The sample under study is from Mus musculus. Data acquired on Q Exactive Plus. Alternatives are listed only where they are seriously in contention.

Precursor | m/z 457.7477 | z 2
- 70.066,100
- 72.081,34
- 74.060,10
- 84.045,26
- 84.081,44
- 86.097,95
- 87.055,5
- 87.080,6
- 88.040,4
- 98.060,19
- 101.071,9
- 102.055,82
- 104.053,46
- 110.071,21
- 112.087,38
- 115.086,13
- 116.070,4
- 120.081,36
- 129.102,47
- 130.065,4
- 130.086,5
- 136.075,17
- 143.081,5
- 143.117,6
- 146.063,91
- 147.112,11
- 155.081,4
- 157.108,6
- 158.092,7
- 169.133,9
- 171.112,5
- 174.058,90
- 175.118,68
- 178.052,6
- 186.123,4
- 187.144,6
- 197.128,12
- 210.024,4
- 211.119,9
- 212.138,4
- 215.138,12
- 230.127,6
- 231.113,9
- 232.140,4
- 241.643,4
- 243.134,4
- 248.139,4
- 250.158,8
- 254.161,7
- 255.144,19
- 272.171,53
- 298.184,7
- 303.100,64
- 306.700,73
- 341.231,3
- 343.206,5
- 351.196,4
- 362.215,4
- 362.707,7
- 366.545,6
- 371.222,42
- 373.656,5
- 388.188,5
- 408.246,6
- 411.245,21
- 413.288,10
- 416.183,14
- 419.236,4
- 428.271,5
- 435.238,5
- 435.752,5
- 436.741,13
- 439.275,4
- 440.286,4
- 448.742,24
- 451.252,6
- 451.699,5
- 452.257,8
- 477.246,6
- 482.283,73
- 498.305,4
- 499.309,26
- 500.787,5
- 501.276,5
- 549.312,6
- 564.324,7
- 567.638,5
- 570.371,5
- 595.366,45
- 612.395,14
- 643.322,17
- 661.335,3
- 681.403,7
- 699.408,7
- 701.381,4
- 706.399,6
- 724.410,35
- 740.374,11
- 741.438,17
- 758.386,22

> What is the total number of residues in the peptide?
7 residues in total.

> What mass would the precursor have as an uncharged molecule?
The m/z less the proton mass (1.00728), all multiplied by 2, is 913.481 Da.

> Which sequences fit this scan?
[Acetyl]-MELARPR
Match probability: 99%

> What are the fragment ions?
70.066 imm P | 86.097 imm L/I | 146.063 a(1) | 174.058 b(1) | 102.055 imm E | 306.700 y(5)^2 | 482.283 y(4)-NH3 | 175.118 y(1) | 303.100 b(2) | 272.171 y(2) | 104.053 imm M | 595.366 y(5)-NH3 | 371.222 y(6)^2 | 112.087 imm R-NH3 | 724.410 y(6)-NH3 | 84.045 imm E-H2O | 499.309 y(4) | 448.742 p-H2O^2 | 411.245 y(3)-NH3 | 255.144 y(2)-NH3 | 643.322 b(5) | 741.438 y(6) | 416.183 b(3) | 612.395 y(5) | 215.138 internal EL-CO | 740.374 b(6) | 250.158 y(4)^2 | 298.184 y(5)-NH3^2 | 158.092 y(1)-NH3 | 254.161 y(2)-H2O | 362.707 y(6)-NH3^2 | 157.108 y(1)-H2O | 428.271 y(3) | 388.188 a(3) | 362.215 y(6)-H2O^2 | 243.134 internal EL | 241.643 y(4)-NH3^2 | 341.231 internal LAR

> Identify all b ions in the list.
b1, b2, b3, b5 and b6.

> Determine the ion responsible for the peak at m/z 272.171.
Ion y(2) is the peak at m/z 272.171: the last 2 residues (PR), charge 1+.